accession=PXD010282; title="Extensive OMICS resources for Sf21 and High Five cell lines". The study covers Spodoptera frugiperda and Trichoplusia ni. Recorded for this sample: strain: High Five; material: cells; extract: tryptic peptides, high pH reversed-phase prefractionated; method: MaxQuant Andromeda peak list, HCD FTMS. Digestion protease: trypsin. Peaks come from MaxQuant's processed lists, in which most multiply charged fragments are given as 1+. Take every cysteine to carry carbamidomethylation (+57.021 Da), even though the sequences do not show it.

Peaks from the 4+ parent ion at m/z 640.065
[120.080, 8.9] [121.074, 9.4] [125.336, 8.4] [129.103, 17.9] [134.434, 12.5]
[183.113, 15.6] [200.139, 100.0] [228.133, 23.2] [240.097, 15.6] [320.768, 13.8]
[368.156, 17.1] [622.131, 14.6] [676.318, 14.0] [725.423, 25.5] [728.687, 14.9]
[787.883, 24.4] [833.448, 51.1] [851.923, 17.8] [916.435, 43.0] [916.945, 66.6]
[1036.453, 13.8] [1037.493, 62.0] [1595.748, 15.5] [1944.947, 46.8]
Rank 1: NIEQQLEQARDQLEEEEEAKK
Estimated confidence: strong
Molecular formula: C105H173N31O43 | Calculated mass: 2556.2304 Da | Explained intensity: 59% | Cleavages seen: 4 of 20 | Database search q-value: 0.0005 | Order taken from the database: N1-I2, E3-Q5, E7-Q8, A9-K21
Peak annotations:
y1-H2O 129.103
a2 200.139
b2 228.133
y13++ 787.883
y15++ 916.435
y15++ 13C 916.945
b9-NH3 1037.493
y16 1944.947